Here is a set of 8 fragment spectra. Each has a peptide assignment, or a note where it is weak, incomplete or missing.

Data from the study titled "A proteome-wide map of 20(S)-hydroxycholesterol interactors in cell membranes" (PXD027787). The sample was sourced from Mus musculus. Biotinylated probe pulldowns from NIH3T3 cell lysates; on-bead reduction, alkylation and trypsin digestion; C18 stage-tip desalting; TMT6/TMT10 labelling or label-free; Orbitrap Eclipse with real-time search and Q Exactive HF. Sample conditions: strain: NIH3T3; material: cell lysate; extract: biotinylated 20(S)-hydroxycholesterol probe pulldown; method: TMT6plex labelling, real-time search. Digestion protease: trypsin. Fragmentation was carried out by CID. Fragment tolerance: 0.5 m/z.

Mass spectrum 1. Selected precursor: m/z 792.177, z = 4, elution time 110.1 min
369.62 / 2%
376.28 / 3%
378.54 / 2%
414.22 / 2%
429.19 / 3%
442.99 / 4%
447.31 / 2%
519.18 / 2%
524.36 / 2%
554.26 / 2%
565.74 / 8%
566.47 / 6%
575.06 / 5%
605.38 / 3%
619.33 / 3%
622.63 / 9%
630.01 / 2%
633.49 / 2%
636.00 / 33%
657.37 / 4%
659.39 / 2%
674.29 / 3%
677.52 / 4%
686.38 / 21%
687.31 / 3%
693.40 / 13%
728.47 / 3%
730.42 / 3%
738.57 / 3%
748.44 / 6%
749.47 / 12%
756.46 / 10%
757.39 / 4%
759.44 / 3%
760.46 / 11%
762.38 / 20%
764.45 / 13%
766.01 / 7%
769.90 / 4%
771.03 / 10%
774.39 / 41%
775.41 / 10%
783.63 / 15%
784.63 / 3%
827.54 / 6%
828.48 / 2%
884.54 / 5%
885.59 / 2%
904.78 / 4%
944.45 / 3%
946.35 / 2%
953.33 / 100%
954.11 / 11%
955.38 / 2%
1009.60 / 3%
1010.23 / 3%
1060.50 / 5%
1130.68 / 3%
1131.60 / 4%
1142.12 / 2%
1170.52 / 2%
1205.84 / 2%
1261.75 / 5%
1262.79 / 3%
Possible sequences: none found
Precursor neutral mass: 3164.679 Da

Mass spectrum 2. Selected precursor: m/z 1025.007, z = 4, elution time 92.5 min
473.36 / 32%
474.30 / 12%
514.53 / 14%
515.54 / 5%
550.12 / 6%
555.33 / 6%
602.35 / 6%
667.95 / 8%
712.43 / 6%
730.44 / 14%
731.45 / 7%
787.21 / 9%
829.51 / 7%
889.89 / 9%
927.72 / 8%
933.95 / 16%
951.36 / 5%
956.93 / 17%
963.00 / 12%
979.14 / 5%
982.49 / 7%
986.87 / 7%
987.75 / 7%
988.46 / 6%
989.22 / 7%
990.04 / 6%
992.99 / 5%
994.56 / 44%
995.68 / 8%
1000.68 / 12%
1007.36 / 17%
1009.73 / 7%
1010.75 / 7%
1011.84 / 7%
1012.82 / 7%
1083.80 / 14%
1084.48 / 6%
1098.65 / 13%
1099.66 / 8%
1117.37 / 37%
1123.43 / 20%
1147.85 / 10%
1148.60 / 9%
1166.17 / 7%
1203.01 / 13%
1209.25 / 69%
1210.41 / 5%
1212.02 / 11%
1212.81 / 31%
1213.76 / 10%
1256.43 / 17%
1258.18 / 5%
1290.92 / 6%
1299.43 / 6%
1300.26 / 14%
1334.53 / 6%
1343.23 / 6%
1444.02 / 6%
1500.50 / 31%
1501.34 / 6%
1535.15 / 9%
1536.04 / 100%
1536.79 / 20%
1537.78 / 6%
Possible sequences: {"(+229.16)-SEM(+15.99)ENQEQIEESK(+229.16)EQ(+0.98)ESSSGGSLAPTVQEPK(+229.16)": "possible", "(+229.16)-SEM(+15.99)EN(+0.98)QEQIEESK(+229.16)EQESSSGGSLAPTVQEPK(+229.16)": "unlikely", "(+229.16)-SEM(+15.99)ENQEQ(+0.98)IEESK(+229.16)EQESSSGGSLAPTVQEPK(+229.16)": "unlikely", "(+229.16)-SEM(+15.99)ENQ(+0.98)EQIEESK(+229.16)EQESSSGGSLAPTVQEPK(+229.16)": "unlikely"}
Precursor neutral mass: 4095.999 Da
Ions assigned (top candidate):
473.36 / 32% <y2>
474.30 / 12% <y2 isotope>
514.53 / 14% <y7^2+>
515.54 / 5% <?>
550.12 / 6% <?>
555.33 / 6% <?>
602.35 / 6% <y3>
667.95 / 8% <b9^2+>
712.43 / 6% <y4-H2O>
730.44 / 14% <y4>
731.45 / 7% <y4 isotope>
787.21 / 9% <?>
829.51 / 7% <y5>
889.89 / 9% <?>
927.72 / 8% <?>
933.95 / 16% <?>
951.36 / 5% <?>
956.93 / 17% <?>
963.00 / 12% <?>
979.14 / 5% <?>
982.49 / 7% <?>
986.87 / 7% <?>
987.75 / 7% <?>
988.46 / 6% <?>
989.22 / 7% <?>
990.04 / 6% <?>
992.99 / 5% <?>
994.56 / 44% <?>
995.68 / 8% <?>
1000.68 / 12% <?>
1007.36 / 17% <?>
1009.73 / 7% <y7-H2O>
1010.75 / 7% <?>
1011.84 / 7% <?>
1012.82 / 7% <?>
1083.80 / 14% <b14^2+>
1084.48 / 6% <?>
1098.65 / 13% <y8>
1099.66 / 8% <y8 isotope>
1117.37 / 37% <?>
1123.43 / 20% <?>
1147.85 / 10% <b15^2+>
1148.60 / 9% <?>
1166.17 / 7% <?>
1203.01 / 13% <?>
1209.25 / 69% <y19^2+ or b29^3+>
1210.41 / 5% <?>
1212.02 / 11% <?>
1212.81 / 31% <b16^2+>
1213.76 / 10% <?>
1256.43 / 17% <b17^2+>
1258.18 / 5% <?>
1290.92 / 6% <?>
1299.43 / 6% <?>
1300.26 / 14% <?>
1334.53 / 6% <?>
1343.23 / 6% <b19^2+>
1444.02 / 6% <?>
1500.50 / 31% <b23^2+>
1501.34 / 6% <?>
1535.15 / 9% <?>
1536.04 / 100% <b24^2+>
1536.79 / 20% <?>
1537.78 / 6% <?>

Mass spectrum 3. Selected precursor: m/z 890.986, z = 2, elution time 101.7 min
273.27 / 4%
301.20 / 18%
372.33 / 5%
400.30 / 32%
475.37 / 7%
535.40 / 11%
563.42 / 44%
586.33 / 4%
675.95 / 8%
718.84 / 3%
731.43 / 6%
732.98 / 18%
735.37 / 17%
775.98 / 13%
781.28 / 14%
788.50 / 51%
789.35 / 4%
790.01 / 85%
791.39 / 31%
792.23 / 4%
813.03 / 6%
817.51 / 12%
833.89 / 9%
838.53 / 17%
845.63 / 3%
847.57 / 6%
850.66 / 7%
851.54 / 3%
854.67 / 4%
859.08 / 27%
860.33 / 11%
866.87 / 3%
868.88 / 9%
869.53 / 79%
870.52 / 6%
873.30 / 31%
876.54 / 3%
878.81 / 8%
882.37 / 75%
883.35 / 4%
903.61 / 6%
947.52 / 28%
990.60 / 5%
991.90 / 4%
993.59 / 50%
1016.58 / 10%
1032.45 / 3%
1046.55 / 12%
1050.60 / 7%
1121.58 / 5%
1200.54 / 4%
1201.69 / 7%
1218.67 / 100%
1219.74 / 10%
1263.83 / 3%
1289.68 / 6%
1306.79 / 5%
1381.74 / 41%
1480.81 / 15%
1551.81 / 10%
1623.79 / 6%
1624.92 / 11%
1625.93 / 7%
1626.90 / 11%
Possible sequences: {"(+229.16)-AVYPAFDK(+229.16)NNPS": "confident"}
Mods: a TMT 6/10/11-plex tag on the N-terminus and a TMT 6/10/11-plex tag on K8
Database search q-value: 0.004
Precursor neutral mass: 1779.957 Da
Ions assigned:
273.27 / 4% <a1>
301.20 / 18% <b1>
372.33 / 5% <a2>
400.30 / 32% <b2>
475.37 / 7% <?>
535.40 / 11% <a3>
563.42 / 44% <b3>
586.33 / 4% <?>
675.95 / 8% <b8^2+>
718.84 / 3% <?>
731.43 / 6% <b5>
732.98 / 18% <b9^2+>
735.37 / 17% <?>
775.98 / 13% <?>
781.28 / 14% <?>
788.50 / 51% <y5>
789.35 / 4% <y5 isotope>
790.01 / 85% <b10^2+>
791.39 / 31% <?>
792.23 / 4% <?>
813.03 / 6% <?>
817.51 / 12% <?>
833.89 / 9% <?>
838.53 / 17% <b11^2+>
845.63 / 3% <?>
847.57 / 6% <?>
850.66 / 7% <?>
851.54 / 3% <?>
854.67 / 4% <?>
859.08 / 27% <?>
860.33 / 11% <?>
866.87 / 3% <?>
868.88 / 9% <?>
869.53 / 79% <?>
870.52 / 6% <?>
873.30 / 31% <?>
876.54 / 3% <?>
878.81 / 8% <?>
882.37 / 75% <precursor-H2O^2+>
883.35 / 4% <?>
903.61 / 6% <y6>
947.52 / 28% <?>
990.60 / 5% <?>
991.90 / 4% <?>
993.59 / 50% <b7>
1016.58 / 10% <?>
1032.45 / 3% <?>
1046.55 / 12% <?>
1050.60 / 7% <y7>
1121.58 / 5% <y8>
1200.54 / 4% <?>
1201.69 / 7% <y9-NH3>
1218.67 / 100% <y9>
1219.74 / 10% <y9 isotope>
1263.83 / 3% <?>
1289.68 / 6% <?>
1306.79 / 5% <?>
1381.74 / 41% <y10>
1480.81 / 15% <y11>
1551.81 / 10% <?>
1623.79 / 6% <?>
1624.92 / 11% <?>
1625.93 / 7% <?>
1626.90 / 11% <?>

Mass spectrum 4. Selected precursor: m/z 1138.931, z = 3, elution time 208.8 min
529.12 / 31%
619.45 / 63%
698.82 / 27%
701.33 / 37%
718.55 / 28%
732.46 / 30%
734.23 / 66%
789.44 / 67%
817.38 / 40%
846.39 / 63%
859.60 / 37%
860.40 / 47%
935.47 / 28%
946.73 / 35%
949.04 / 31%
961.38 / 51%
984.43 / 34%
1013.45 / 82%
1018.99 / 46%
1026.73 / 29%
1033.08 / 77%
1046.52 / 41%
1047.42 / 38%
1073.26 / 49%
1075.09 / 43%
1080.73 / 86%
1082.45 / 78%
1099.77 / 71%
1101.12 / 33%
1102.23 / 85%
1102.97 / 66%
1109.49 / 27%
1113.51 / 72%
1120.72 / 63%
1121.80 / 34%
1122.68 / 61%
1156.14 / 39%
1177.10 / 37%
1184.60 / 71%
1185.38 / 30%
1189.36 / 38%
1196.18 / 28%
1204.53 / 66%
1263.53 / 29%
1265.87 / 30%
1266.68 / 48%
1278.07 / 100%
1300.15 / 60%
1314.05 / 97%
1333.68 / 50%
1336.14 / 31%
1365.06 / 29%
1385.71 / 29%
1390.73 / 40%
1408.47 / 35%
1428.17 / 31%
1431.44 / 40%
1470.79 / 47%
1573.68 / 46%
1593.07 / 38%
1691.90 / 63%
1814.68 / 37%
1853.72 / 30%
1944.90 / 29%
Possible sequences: {"(+229.16)-LLTMEINPDYAAITQQM(+15.99)LDFAGLQDK(+229.16) at M+1": "possible", "(+229.16)-LLTM(+15.99)EINPDYAAITQQMLDFAGLQDK(+229.16) at M+1": "unlikely", "(+229.16)-LLTM(+15.99)EIN(+0.98)PDYAAITQQMLDFAGLQDK(+229.16)": "unlikely"}
Precursor neutral mass: 3413.771 Da (M+1 peak)
Ions assigned (top candidate):
529.12 / 31% <?>
619.45 / 63% <y3>
698.82 / 27% <?>
701.33 / 37% <?>
718.55 / 28% <?>
732.46 / 30% <y4>
734.23 / 66% <?>
789.44 / 67% <y5>
817.38 / 40% <b5>
846.39 / 63% <?>
859.60 / 37% <?>
860.40 / 47% <y6>
935.47 / 28% <?>
946.73 / 35% <?>
949.04 / 31% <?>
961.38 / 51% <?>
984.43 / 34% <?>
1013.45 / 82% <?>
1018.99 / 46% <?>
1026.73 / 29% <b7-H2O>
1033.08 / 77% <?>
1046.52 / 41% <?>
1047.42 / 38% <?>
1073.26 / 49% <?>
1075.09 / 43% <?>
1080.73 / 86% <?>
1082.45 / 78% <?>
1099.77 / 71% <?>
1101.12 / 33% <?>
1102.23 / 85% <?>
1102.97 / 66% <?>
1109.49 / 27% <?>
1113.51 / 72% <?>
1120.72 / 63% <?>
1121.80 / 34% <?>
1122.68 / 61% <y8>
1156.14 / 39% <?>
1177.10 / 37% <?>
1184.60 / 71% <?>
1185.38 / 30% <?>
1189.36 / 38% <?>
1196.18 / 28% <?>
1204.53 / 66% <b19^2+>
1263.53 / 29% <?>
1265.87 / 30% <?>
1266.68 / 48% <?>
1278.07 / 100% <b20^2+>
1300.15 / 60% <?>
1314.05 / 97% <?>
1333.68 / 50% <?>
1336.14 / 31% <?>
1365.06 / 29% <?>
1385.71 / 29% <?>
1390.73 / 40% <?>
1408.47 / 35% <?>
1428.17 / 31% <?>
1431.44 / 40% <?>
1470.79 / 47% <?>
1573.68 / 46% <?>
1593.07 / 38% <?>
1691.90 / 63% <?>
1814.68 / 37% <?>
1853.72 / 30% <?>
1944.90 / 29% <?>

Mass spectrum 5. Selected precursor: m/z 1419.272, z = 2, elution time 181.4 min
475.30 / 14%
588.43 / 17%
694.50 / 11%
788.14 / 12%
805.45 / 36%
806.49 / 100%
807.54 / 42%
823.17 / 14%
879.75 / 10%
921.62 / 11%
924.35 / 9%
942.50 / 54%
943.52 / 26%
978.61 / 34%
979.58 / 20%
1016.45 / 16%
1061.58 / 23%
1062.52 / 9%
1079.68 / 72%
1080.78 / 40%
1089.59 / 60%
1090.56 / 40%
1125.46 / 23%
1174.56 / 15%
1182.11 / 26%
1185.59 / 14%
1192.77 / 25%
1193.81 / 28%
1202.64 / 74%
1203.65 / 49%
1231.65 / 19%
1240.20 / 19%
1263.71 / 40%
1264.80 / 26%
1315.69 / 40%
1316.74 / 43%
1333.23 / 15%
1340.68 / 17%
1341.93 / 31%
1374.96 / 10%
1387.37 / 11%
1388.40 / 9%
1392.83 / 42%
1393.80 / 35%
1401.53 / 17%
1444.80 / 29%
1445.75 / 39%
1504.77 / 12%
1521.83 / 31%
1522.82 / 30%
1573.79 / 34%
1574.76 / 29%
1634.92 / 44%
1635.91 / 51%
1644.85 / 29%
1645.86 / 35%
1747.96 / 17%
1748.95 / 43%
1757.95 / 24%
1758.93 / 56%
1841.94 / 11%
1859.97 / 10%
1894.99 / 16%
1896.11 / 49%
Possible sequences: {"(+229.16)-EFNGQHFILEEAITGDFALVK(+229.16) at M+1": "confident"}
Mods: a TMT 6/10/11-plex tag on the N-terminus and a TMT 6/10/11-plex tag on K21
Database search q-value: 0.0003
Precursor neutral mass: 2836.529 Da (M+1 peak)
Ions assigned:
475.30 / 14% <y2>
588.43 / 17% <y3>
694.50 / 11% <?>
788.14 / 12% <?>
805.45 / 36% <b5>
806.49 / 100% <y5>
807.54 / 42% <y5 isotope>
823.17 / 14% <b12^2+>
879.75 / 10% <b13^2+>
921.62 / 11% <y6>
924.35 / 9% <b6-H2O>
942.50 / 54% <b6>
943.52 / 26% <b6 isotope>
978.61 / 34% <y7>
979.58 / 20% <y7 isotope>
1016.45 / 16% <?>
1061.58 / 23% <a7>
1062.52 / 9% <?>
1079.68 / 72% <y8>
1080.78 / 40% <y8 isotope>
1089.59 / 60% <b7>
1090.56 / 40% <b7 isotope>
1125.46 / 23% <?>
1174.56 / 15% <a8>
1182.11 / 26% <?>
1185.59 / 14% <b8-NH3>
1192.77 / 25% <y9>
1193.81 / 28% <?>
1202.64 / 74% <b8>
1203.65 / 49% <b8 isotope>
1231.65 / 19% <?>
1240.20 / 19% <?>
1263.71 / 40% <y10>
1264.80 / 26% <y10 isotope>
1315.69 / 40% <b9>
1316.74 / 43% <?>
1333.23 / 15% <?>
1340.68 / 17% <?>
1341.93 / 31% <?>
1374.96 / 10% <?>
1387.37 / 11% <?>
1388.40 / 9% <?>
1392.83 / 42% <y11>
1393.80 / 35% <y11 isotope>
1401.53 / 17% <?>
1444.80 / 29% <b10>
1445.75 / 39% <?>
1504.77 / 12% <y12-NH3>
1521.83 / 31% <y12>
1522.82 / 30% <y12 isotope>
1573.79 / 34% <b11>
1574.76 / 29% <b11 isotope>
1634.92 / 44% <y13>
1635.91 / 51% <y13 isotope>
1644.85 / 29% <b12>
1645.86 / 35% <b12 isotope>
1747.96 / 17% <y14>
1748.95 / 43% <?>
1757.95 / 24% <b13>
1758.93 / 56% <?>
1841.94 / 11% <b14-NH3>
1859.97 / 10% <?>
1894.99 / 16% <y15>
1896.11 / 49% <?>

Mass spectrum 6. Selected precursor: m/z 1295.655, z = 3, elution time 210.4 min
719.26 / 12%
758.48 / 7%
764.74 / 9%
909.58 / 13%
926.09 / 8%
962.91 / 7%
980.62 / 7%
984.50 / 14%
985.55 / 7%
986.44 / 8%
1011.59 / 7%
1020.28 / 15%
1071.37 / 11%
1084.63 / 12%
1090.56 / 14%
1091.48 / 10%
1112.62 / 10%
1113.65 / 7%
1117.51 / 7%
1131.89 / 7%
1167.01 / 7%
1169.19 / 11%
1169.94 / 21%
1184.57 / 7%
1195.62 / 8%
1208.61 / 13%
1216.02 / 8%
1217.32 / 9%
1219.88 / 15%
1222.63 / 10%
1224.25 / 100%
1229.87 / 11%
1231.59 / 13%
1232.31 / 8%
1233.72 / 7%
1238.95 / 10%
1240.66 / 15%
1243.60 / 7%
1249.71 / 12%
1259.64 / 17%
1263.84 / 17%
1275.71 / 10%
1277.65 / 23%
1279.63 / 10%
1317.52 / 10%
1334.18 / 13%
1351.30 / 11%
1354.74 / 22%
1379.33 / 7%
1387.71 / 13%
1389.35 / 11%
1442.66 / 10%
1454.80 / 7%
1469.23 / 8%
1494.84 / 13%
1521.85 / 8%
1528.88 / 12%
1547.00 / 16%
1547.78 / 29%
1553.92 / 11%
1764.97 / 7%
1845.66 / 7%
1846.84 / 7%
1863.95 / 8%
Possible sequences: {"(+229.16)-ANYLSQALQAGTVWINC(+57.02)YDVFGAQSPFGGYK(+229.16) at M+1": "unlikely", "(+229.16)-ANYLSQALQAGTVWIN(+0.98)C(+57.02)YDVFGAQSPFGGYK(+229.16)": "unlikely", "(+229.16)-ANYLSQALQ(+0.98)AGTVWINC(+57.02)YDVFGAQSPFGGYK(+229.16)": "unlikely", "(+229.16)-AN(+0.98)YLSQALQAGTVWINC(+57.02)YDVFGAQSPFGGYK(+229.16)": "unlikely"}
Precursor neutral mass: 3883.943 Da (M+1 peak)
Ions assigned (top candidate):
719.26 / 12% <?>
758.48 / 7% <?>
764.74 / 9% <?>
909.58 / 13% <?>
926.09 / 8% <?>
962.91 / 7% <y15^2+>
980.62 / 7% <b16^2+>
984.50 / 14% <y7>
985.55 / 7% <y7 isotope>
986.44 / 8% <?>
1011.59 / 7% <?>
1020.28 / 15% <y16^2+>
1071.37 / 11% <?>
1084.63 / 12% <?>
1090.56 / 14% <b8>
1091.48 / 10% <b8 isotope>
1112.62 / 10% <y8>
1113.65 / 7% <y8 isotope>
1117.51 / 7% <?>
1131.89 / 7% <?>
1167.01 / 7% <?>
1169.19 / 11% <?>
1169.94 / 21% <y18^2+>
1184.57 / 7% <?>
1195.62 / 8% <?>
1208.61 / 13% <?>
1216.02 / 8% <?>
1217.32 / 9% <?>
1219.88 / 15% <?>
1222.63 / 10% <y10-H2O>
1224.25 / 100% <?>
1229.87 / 11% <?>
1231.59 / 13% <?>
1232.31 / 8% <?>
1233.72 / 7% <?>
1238.95 / 10% <?>
1240.66 / 15% <y10>
1243.60 / 7% <?>
1249.71 / 12% <?>
1259.64 / 17% <?>
1263.84 / 17% <?>
1275.71 / 10% <?>
1277.65 / 23% <?>
1279.63 / 10% <?>
1317.52 / 10% <?>
1334.18 / 13% <?>
1351.30 / 11% <b22^2+>
1354.74 / 22% <?>
1379.33 / 7% <?>
1387.71 / 13% <y11>
1389.35 / 11% <?>
1442.66 / 10% <?>
1454.80 / 7% <?>
1469.23 / 8% <?>
1494.84 / 13% <?>
1521.85 / 8% <?>
1528.88 / 12% <b13-H2O>
1547.00 / 16% <?>
1547.78 / 29% <?>
1553.92 / 11% <y26^2+>
1764.97 / 7% <y14>
1845.66 / 7% <?>
1846.84 / 7% <?>
1863.95 / 8% <?>

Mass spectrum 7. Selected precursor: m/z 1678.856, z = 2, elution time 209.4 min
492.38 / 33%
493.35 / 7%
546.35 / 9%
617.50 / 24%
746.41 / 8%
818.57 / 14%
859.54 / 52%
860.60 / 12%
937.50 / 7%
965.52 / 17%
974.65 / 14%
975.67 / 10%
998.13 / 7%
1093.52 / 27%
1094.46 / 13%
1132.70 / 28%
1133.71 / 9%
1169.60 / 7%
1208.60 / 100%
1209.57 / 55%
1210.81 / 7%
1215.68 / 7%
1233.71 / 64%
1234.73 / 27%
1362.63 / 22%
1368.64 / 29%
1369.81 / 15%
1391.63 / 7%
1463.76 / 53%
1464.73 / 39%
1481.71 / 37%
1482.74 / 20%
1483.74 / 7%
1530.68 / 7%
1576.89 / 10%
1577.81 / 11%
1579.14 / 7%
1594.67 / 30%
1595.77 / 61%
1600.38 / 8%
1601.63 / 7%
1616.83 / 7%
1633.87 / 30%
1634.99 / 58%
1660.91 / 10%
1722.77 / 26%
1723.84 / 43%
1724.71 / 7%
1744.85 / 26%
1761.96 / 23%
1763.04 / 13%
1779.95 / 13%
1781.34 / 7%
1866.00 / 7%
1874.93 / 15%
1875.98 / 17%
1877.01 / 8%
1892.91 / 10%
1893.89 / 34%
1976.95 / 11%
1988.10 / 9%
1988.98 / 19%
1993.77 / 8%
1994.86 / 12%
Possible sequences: {"(+229.16)-FDPTQFQDC(+57.02)IIQGLTETGTDLEAVAK(+229.16) at M+1": "likely", "(+229.16)-FDPTQFQDC(+57.02)IIQ(+0.98)GLTETGTDLEAVAK(+229.16)": "unlikely"}
Precursor neutral mass: 3355.697 Da (M+1 peak)
Ions assigned (top candidate):
492.38 / 33% <b2>
493.35 / 7% <b2 isotope>
546.35 / 9% <y3>
617.50 / 24% <y4>
746.41 / 8% <y5>
818.57 / 14% <b5>
859.54 / 52% <y6>
860.60 / 12% <y6 isotope>
937.50 / 7% <a6>
965.52 / 17% <b6>
974.65 / 14% <y7>
975.67 / 10% <y7 isotope>
998.13 / 7% <?>
1093.52 / 27% <b7>
1094.46 / 13% <b7 isotope>
1132.70 / 28% <y9>
1133.71 / 9% <y9 isotope>
1169.60 / 7% <?>
1208.60 / 100% <b8>
1209.57 / 55% <b8 isotope>
1210.81 / 7% <?>
1215.68 / 7% <y10-H2O>
1233.71 / 64% <y10>
1234.73 / 27% <y10 isotope>
1362.63 / 22% <y11>
1368.64 / 29% <b9>
1369.81 / 15% <b9 isotope>
1391.63 / 7% <?>
1463.76 / 53% <y12>
1464.73 / 39% <y12 isotope>
1481.71 / 37% <b10>
1482.74 / 20% <b10 isotope>
1483.74 / 7% <?>
1530.68 / 7% <?>
1576.89 / 10% <y13>
1577.81 / 11% <?>
1579.14 / 7% <?>
1594.67 / 30% <b11>
1595.77 / 61% <?>
1600.38 / 8% <?>
1601.63 / 7% <?>
1616.83 / 7% <y14-NH3>
1633.87 / 30% <y14>
1634.99 / 58% <?>
1660.91 / 10% <?>
1722.77 / 26% <b12>
1723.84 / 43% <?>
1724.71 / 7% <?>
1744.85 / 26% <y15-NH3>
1761.96 / 23% <y15>
1763.04 / 13% <y15 isotope>
1779.95 / 13% <b13>
1781.34 / 7% <?>
1866.00 / 7% <?>
1874.93 / 15% <b14-H2O or y16>
1875.98 / 17% <?>
1877.01 / 8% <?>
1892.91 / 10% <b14>
1893.89 / 34% <?>
1976.95 / 11% <b15-NH3>
1988.10 / 9% <y17>
1988.98 / 19% <?>
1993.77 / 8% <?>
1994.86 / 12% <?>

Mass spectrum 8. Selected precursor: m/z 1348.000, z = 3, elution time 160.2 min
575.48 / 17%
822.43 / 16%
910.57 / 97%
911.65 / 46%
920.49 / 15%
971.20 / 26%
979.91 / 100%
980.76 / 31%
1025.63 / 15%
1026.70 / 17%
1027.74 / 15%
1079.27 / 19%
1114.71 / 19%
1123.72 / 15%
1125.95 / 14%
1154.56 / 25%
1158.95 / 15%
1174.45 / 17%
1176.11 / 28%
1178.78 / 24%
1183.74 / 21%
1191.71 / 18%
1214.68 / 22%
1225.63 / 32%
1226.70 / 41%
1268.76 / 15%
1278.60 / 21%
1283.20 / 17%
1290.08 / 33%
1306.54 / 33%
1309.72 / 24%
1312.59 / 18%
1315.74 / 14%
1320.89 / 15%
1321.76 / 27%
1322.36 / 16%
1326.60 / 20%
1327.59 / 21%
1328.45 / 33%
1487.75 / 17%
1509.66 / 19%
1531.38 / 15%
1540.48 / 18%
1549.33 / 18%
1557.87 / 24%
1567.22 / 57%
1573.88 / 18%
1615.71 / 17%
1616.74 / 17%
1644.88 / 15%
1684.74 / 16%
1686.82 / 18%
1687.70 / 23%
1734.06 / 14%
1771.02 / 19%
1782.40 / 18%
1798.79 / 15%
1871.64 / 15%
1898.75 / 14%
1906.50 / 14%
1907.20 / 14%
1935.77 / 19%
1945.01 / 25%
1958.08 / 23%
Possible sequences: {"(+229.16)-AMASINERPIIFALSN(+0.98)PTAQAEC(+57.02)TAEDAYTLTEGR": "unlikely"}
Precursor neutral mass: 4040.978 Da
Ions assigned:
575.48 / 17% <y5>
822.43 / 16% <y7-NH3 or b13^2+>
910.57 / 97% <y8>
911.65 / 46% <y8 isotope>
920.49 / 15% <?>
971.20 / 26% <?>
979.91 / 100% <b16^2+>
980.76 / 31% <?>
1025.63 / 15% <y9>
1026.70 / 17% <?>
1027.74 / 15% <?>
1079.27 / 19% <b18^2+>
1114.71 / 19% <b19^2+>
1123.72 / 15% <?>
1125.95 / 14% <?>
1154.56 / 25% <y10>
1158.95 / 15% <?>
1174.45 / 17% <?>
1176.11 / 28% <?>
1178.78 / 24% <b20^2+>
1183.74 / 21% <?>
1191.71 / 18% <?>
1214.68 / 22% <?>
1225.63 / 32% <y11>
1226.70 / 41% <y23-H2O^2+>
1268.76 / 15% <?>
1278.60 / 21% <b22^2+>
1283.20 / 17% <?>
1290.08 / 33% <?>
1306.54 / 33% <?>
1309.72 / 24% <?>
1312.59 / 18% <b10>
1315.74 / 14% <?>
1320.89 / 15% <?>
1321.76 / 27% <?>
1322.36 / 16% <?>
1326.60 / 20% <y12>
1327.59 / 21% <?>
1328.45 / 33% <?>
1487.75 / 17% <?>
1509.66 / 19% <b26^2+>
1531.38 / 15% <?>
1540.48 / 18% <?>
1549.33 / 18% <?>
1557.87 / 24% <b27-H2O^2+>
1567.22 / 57% <b27^2+>
1573.88 / 18% <?>
1615.71 / 17% <y14>
1616.74 / 17% <y14 isotope>
1644.88 / 15% <?>
1684.74 / 16% <?>
1686.82 / 18% <y15>
1687.70 / 23% <y15 isotope>
1734.06 / 14% <?>
1771.02 / 19% <?>
1782.40 / 18% <?>
1798.79 / 15% <?>
1871.64 / 15% <y34^2+>
1898.75 / 14% <?>
1906.50 / 14% <?>
1907.20 / 14% <?>
1935.77 / 19% <?>
1945.01 / 25% <?>
1958.08 / 23% <?>